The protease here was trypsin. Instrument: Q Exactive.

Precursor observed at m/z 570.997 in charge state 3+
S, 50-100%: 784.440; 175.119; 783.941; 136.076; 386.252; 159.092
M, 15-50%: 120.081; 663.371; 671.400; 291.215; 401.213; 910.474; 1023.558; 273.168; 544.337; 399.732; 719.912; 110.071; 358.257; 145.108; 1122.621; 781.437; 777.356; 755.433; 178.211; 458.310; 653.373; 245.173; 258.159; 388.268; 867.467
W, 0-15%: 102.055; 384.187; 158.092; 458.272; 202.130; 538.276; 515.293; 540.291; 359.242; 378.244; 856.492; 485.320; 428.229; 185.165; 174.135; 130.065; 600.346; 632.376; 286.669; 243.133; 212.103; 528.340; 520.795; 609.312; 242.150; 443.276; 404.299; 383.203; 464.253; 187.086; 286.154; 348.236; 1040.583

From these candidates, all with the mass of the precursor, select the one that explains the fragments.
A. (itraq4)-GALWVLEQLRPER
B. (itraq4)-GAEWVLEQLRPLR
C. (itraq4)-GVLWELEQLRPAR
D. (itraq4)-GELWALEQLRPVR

Answer: A ((itraq4)-GALWVLEQLRPER). Matching the b and y ions to the spectrum gives 13 for A, 5 for B, 3 for C and 3 for D.

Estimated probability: 0.99
Explained peaks: E immonium = 102.06, tag ion = 145.11, y1-NH3 = 158.09, W immonium = 159.09, a1 = 174.14, y1 = 175.12, b1 = 202.13, internal-QL = 242.15, internal-LE = 243.13, a2 = 245.17, b2 = 273.17, y2-H2O = 286.15, a3 = 358.26, y3-H2O = 383.20, y3-NH3 = 384.19, b3 = 386.25, y6²⁺ = 399.73, y3 = 401.21, y7²⁺ = 464.25, y8²⁺ = 520.80, y4-NH3 = 540.29, y5-NH3 = 653.37, y10²⁺ = 663.37, b5 = 671.40, y11²⁺ = 719.91, y12²⁺ = 755.43, y6-NH3 = 781.44, y7-NH3 = 910.47, y8 = 1040.58, y9-NH3 = 1122.62